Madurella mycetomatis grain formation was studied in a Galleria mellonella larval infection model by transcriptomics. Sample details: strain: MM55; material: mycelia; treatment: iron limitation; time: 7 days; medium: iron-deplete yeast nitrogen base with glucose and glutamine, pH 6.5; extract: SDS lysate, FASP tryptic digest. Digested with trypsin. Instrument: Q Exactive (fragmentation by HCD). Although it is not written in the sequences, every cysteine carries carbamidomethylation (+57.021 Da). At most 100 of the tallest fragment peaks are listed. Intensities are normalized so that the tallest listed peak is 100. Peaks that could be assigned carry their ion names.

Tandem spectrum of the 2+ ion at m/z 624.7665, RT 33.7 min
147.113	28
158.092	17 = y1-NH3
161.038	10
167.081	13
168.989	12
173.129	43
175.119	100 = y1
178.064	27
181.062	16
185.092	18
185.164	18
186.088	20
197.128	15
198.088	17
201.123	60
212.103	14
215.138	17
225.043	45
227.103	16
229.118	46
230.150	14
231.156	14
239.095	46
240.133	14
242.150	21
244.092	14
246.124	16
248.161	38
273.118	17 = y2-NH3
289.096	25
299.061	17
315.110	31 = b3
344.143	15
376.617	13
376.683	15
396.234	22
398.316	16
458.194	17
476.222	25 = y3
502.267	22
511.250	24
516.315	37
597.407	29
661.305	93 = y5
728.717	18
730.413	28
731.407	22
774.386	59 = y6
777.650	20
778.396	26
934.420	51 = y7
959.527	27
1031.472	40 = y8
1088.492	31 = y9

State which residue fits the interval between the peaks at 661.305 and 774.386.
The peaks are 113.081 apart, matching leucine or isoleucine (L/I) with residue mass 113.084.

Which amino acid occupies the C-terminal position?
R, that is, arginine.

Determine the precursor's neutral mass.
The expression (m/z − 1.00728) × 2 evaluates to 1247.518 Da.

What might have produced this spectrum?
  CGPCIGQWDR | secure, 99%

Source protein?
Aconitate hydratase, mitochondrial (MMYC01_203991, A0A175W3J0), residues 454 to 463.